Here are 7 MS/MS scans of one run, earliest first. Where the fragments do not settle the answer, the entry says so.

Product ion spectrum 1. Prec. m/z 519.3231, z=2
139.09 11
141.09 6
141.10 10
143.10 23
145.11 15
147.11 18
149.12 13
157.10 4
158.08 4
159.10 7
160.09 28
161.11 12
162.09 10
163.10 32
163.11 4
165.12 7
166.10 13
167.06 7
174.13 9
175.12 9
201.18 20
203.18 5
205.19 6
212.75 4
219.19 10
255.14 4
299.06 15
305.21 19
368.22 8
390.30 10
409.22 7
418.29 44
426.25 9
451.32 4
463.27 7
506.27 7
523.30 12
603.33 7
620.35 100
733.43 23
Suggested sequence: [+304.2054]-IPPPGPR - moderate
Observed mass: 1036.632 Da
Explained peaks: 175.12 = y1, 255.14 = y2-NH3, 305.21 = intact tag, 390.30 = a1, 409.22 = y4-NH3, 418.29 = b1, 426.25 = y4, 506.27 = y5-NH3, 523.30 = y5, 603.33 = y6-NH3, 620.35 = y6

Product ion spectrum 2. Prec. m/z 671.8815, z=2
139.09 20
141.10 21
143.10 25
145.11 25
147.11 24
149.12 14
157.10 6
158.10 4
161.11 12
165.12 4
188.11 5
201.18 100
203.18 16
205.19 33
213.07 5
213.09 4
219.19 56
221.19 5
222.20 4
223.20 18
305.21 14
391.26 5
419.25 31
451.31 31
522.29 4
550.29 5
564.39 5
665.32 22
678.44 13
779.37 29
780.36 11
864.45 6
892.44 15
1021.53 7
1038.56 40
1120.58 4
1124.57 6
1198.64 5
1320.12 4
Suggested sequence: [+304.2054]-GMGDLNK[+304.2054] - very weak
Observed mass: 1341.748 Da
Explained peaks: 305.21 = intact tag, 451.31 = y1, 522.29 = a3, 550.29 = b3, 665.32 = b4, 678.44 = y3, 864.45 = a6, 892.44 = b6

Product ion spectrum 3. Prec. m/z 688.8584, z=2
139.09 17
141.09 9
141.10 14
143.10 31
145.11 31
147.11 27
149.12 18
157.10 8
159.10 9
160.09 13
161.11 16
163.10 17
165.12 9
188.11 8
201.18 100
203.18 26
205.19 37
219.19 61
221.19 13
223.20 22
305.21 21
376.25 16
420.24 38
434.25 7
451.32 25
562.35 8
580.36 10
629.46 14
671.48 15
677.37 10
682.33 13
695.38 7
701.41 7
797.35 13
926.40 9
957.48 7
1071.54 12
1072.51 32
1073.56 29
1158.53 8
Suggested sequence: unassigned
Observed mass: 1375.702 Da

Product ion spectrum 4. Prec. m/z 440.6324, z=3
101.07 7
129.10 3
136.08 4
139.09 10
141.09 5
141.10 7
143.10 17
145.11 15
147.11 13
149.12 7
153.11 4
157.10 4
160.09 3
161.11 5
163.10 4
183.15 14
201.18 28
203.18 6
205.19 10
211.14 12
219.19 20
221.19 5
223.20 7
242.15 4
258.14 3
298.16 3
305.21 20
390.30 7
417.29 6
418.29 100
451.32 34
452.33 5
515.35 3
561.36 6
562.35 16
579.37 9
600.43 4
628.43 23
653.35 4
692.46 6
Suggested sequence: unassigned
Observed mass: 1318.875 Da

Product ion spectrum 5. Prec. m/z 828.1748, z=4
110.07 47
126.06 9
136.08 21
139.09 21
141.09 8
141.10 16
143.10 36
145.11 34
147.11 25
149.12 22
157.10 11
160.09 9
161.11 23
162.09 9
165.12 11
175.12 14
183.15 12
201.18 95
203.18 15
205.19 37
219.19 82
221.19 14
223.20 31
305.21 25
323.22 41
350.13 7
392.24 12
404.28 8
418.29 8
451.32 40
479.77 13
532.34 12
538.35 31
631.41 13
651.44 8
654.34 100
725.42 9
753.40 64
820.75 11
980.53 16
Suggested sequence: not identified
Observed mass: 3308.670 Da

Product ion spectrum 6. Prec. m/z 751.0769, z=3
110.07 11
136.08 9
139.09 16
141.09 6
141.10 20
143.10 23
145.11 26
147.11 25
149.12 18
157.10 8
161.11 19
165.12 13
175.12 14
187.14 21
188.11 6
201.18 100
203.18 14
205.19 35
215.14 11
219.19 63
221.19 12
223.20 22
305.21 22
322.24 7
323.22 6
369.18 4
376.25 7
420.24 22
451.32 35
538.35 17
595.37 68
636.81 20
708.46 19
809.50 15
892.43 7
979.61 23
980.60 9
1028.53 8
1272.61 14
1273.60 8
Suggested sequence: [+304.2054]-DREGFFTNGLTLGSK[+304.2054] as its M+1 isotope - strong
Intensity explained: 28%
Observed mass: 2250.209 Da (M+1 peak)
Order taken from the database: R2-N8, G9-L10
Explained peaks: 305.21 = intact tag, 420.24 = b1, 451.32 = y1, 538.35 = y2, 595.37 = y3, 708.46 = y4, 809.50 = y5, 892.43 = b5-NH3, 979.61 = y7

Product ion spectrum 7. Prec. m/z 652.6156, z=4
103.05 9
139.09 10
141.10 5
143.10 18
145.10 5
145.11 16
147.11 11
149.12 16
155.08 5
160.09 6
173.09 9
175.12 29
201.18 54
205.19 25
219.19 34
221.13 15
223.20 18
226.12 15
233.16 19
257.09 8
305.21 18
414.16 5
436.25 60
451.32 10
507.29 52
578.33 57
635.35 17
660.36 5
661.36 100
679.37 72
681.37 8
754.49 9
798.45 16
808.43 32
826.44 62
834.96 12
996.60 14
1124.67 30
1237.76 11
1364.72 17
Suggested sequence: unknown
Observed mass: 2606.433 Da
Part of the spectrum fits: [+304.2054]-MAATFIGNSTAIQELFK[+304.2054]R/4 at m/z 652.37, with 175.12 = y1, 507.29 = b2, 578.33 = b3, 679.37 = b4, 754.49 = y3, 826.44 = b5, 1124.67 = y6, 1237.76 = y7

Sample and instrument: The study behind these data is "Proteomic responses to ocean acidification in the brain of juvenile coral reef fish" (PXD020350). The sample was obtained from Acanthochromis polyacanthus. The study examines how elevated CO2 (short-term, long-term developmental and inter-generational exposure) affects the brain proteome of 5-week-old juvenile spiny damselfish whose parents were either behaviourally sensitive or tolerant to elevated CO2. Pools of three brains per treatment and parental phenotype were labelled with iTRAQ 8-plex, giving two experiments (two family lines) each mixing four CO2 treatments for two parental phenotypes. Proteolysis was carried out with trypsin. For these measurements the instrument was Q Exactive HF.